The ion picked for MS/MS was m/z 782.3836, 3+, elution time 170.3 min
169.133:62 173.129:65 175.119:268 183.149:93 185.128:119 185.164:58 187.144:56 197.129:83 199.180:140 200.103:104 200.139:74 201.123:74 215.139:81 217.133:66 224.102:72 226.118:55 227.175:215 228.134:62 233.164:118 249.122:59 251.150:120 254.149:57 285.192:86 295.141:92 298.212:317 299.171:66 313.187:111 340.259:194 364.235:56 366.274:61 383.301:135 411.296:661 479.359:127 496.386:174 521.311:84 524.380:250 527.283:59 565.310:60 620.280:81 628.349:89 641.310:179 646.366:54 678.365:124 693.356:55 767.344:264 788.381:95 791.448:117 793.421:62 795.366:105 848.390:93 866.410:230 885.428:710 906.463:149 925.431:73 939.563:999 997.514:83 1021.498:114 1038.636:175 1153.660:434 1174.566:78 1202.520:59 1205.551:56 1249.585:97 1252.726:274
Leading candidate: LHISNLDFGVNNDDINELFR
Reliability: fairly confident, 90%
Next best: none
Elemental formula: C103H157N29O34 | Calculated mass: 2344.1448 Da | Share of listed intensity explained: 14% | Bonds covered: 11 of 19 | Order not shown by the fragments: L1-H2, S4-N5, L6-D7, F8-G9, N16-F19
Peaks accounted for: 175.12 [y1], 217.13 [b4-H2O^2], 251.15 [b2], 364.24 [b3], 565.31 [b5], 678.37 [y5], 791.45 [y6], 793.42 [b7], 906.46 [y7], 997.51 [b9], 1021.50 [y8], 1249.59 [y10]

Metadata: Sample species: Schistosoma mansoni. Sample conditions: material: male head; time: adult, 45 days after mouse infection; sex: male. Enzymatic digestion was performed using trypsin.